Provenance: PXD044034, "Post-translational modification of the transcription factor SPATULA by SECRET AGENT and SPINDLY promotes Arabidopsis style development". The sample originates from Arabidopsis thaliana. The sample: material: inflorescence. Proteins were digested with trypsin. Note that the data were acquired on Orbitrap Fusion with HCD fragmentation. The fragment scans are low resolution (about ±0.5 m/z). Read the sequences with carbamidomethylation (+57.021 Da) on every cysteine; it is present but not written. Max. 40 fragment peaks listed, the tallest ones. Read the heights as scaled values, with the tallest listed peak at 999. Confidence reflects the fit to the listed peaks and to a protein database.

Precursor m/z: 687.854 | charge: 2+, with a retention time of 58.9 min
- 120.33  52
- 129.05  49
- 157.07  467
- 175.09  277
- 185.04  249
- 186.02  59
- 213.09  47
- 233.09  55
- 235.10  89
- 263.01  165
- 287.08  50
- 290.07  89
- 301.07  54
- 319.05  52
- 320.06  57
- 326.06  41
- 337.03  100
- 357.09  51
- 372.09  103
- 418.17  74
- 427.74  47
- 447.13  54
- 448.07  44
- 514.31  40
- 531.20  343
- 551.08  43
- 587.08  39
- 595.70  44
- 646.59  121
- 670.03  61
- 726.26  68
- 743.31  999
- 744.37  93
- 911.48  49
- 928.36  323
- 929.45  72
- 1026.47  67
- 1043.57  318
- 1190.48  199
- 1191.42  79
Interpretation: ALFDGQPDLKDR
Confidence: 99%
Modifications: none
Elemental formula: C60H95N17O20
Matched intensity: 74%
Cleavages seen: 8 of 11
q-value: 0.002
Observed mass: 1373.693 Da
Cleavage: one end was not made by the enzyme
Residues the ladder does not order: A1-L2, G5-Q6, P7-D8
Identified fragments:
- 120.33  52 "?"
- 129.05  49 "?"
- 157.07  467 "a(2)"
- 175.09  277 "y(1)"
- 185.04  249 "b(2)"
- 186.02  59 "?"
- 213.09  47 "?"
- 233.09  55 "?"
- 235.10  89 "?"
- 263.01  165 "?"
- 287.08  50 "?"
- 290.07  89 "y(2)"
- 301.07  54 "?"
- 319.05  52 "?"
- 320.06  57 "?"
- 326.06  41 "?"
- 337.03  100 "?"
- 357.09  51 "?"
- 372.09  103 "y(6) 2+"
- 418.17  74 "y(3)"
- 427.74  47 "?"
- 447.13  54 "b(4)"
- 448.07  44 "?"
- 514.31  40 "y(4)-NH3"
- 531.20  343 "y(4)"
- 551.08  43 "?"
- 587.08  39 "?"
- 595.70  44 "y(10) 2+"
- 646.59  121 "?"
- 670.03  61 "?"
- 726.26  68 "y(6)-NH3"
- 743.31  999 "y(6)"
- 744.37  93 "y(6) isotope"
- 911.48  49 "y(8)-NH3"
- 928.36  323 "y(8)"
- 929.45  72 "?"
- 1026.47  67 "y(9)-NH3"
- 1043.57  318 "y(9)"
- 1190.48  199 "y(10)"
- 1191.42  79 "y(10) isotope"